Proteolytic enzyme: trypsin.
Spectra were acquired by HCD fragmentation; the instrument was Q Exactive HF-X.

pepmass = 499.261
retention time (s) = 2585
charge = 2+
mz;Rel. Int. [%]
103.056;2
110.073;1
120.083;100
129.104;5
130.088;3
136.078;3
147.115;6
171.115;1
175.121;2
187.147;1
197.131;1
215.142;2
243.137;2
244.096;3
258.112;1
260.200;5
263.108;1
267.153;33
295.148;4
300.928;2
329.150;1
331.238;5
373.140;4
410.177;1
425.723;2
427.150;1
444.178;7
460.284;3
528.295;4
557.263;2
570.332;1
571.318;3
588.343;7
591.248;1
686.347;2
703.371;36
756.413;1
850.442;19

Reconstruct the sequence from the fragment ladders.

A precursor at m/z 499.261 with charge 2+ means a neutral mass of 996.507 Da.

y series, read from the C-terminus, beginning at water plus a proton (19.018):
y1 147.115: +128.097 = K
y2 260.200: +113.085 = L/I
y3 331.238: +71.038 = A
y4 460.284: +129.046 = E
y5 588.343: +128.059 = Q
y6 703.371: +115.028 = D
y7 850.442: +147.071 = F
Step from the last y ion to MH+: 147.07 = F

Starting from a proton (1.007), the b series reads from the N-terminus:
b2 295.148: +294.141 = a mass that would fit F + F
b3 410.177: +115.029 = D

The match is the peptide FFDQEALK. Its calculated mass is 996.492 Da. The ladders do not distinguish L from I.

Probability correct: 0.99
Fragment ions: 120.083 = Imm-F; 129.104 = y1-H2O; 130.088 = y1-NH3; 147.115 = y1; 244.096 = int DQ; 258.112 = int QE; 260.200 = y2; 263.108 = int FD; 267.153 = a2; 295.148 = b2; 329.150 = int QEA; 331.238 = y3; 373.140 = int DQE; 410.177 = b3; 425.723 = y7²⁺; 444.178 = int DQEA; 460.284 = y4; 570.332 = y5-H2O; 571.318 = y5-NH3; 588.343 = y5; 686.347 = y6-NH3; 703.371 = y6; 850.442 = y7